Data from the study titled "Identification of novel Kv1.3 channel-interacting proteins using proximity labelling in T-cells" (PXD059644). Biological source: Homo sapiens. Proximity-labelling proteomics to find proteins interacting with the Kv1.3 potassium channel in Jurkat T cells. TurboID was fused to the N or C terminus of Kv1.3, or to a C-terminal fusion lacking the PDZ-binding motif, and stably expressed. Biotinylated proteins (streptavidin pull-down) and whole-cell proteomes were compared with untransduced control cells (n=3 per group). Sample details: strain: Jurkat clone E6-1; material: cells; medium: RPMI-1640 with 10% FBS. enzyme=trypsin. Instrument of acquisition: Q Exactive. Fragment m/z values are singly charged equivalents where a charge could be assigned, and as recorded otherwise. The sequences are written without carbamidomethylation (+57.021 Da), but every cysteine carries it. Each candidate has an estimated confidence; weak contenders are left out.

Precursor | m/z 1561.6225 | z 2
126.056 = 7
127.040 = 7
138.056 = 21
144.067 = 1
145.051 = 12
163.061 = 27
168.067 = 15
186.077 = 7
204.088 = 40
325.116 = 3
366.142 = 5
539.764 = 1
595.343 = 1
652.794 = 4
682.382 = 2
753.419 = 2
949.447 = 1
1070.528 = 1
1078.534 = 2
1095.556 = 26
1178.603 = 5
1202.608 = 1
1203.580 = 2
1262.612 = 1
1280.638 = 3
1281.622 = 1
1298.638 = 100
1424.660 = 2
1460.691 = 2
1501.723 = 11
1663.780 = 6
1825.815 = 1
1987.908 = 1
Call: MPN(HexNAc2Hex10)ASFSTLK
Probability correct: 0.90
Other possibilities: none close
Modified residues: an N-glycan of composition HexNAc2Hex10 on N3 | Formula: C124H204N14O75S | Calculated mass: 3121.2300 Da | Precursor neutral mass: 3121.230 Da | Order not fixed by the main ion series: M1-N3, F6-L9
Fragment ions: Y1 1298.638, HexNAc 204.088, Y0 1095.556, HexNAc fragment 138.056, HexNAc-2H2O 168.067, Y2 1501.723, HexNAc-H2O 186.077, Y3 1663.780, HexHexNAc 366.142, y6 682.382, y7 753.419, Y4 1825.815, b9 949.447, HexNAc fragment 144.067, y5 595.343